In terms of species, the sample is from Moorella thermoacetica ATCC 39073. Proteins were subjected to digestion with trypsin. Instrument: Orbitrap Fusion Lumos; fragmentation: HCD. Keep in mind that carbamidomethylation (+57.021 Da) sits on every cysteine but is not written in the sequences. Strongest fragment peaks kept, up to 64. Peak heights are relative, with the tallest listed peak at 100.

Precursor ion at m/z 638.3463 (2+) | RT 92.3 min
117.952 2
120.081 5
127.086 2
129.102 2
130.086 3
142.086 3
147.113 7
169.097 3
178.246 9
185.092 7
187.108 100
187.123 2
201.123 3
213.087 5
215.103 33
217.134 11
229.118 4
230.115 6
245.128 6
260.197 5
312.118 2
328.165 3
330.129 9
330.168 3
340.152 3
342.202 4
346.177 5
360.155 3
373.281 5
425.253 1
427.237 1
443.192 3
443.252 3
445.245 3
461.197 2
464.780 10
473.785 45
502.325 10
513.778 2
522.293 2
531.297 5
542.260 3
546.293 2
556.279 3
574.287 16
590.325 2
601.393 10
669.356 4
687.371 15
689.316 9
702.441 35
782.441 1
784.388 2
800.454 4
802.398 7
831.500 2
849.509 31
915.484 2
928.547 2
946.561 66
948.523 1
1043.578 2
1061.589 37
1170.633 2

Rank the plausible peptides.
DVDPFTVEIIK
Chance of being right: 99%

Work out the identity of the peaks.
y1	147.113
y2	260.197
y3	373.281
y4	502.325
y5	601.393
y6	702.441
y7	849.509
y8	946.561
y8^2	473.785
y9	1061.589
y9^2	531.297
b2	215.103
b3	330.129
y1-18	129.102
y1-17	130.086
y7-18	831.500
y8-18	928.547
y8-18^2	464.780
y9-18	1043.578
y9-18^2	522.293
b3-18	312.118
a2	187.108
int(DP-28)	185.092
int(TV)	201.123
int(DP)	213.087
int(PF-28)	217.134
int(VE)	229.118
int(PF)	245.128
int(PFT-18)	328.165
int(TVE)	330.168
int(VEI)	342.202
int(PFT)	346.177
int(DPF)	360.155
int(TVEI)	443.252
int(PFTV)	445.245
int(PFTVE)	574.287
int(PFTVEI)	687.371
F immonium	120.081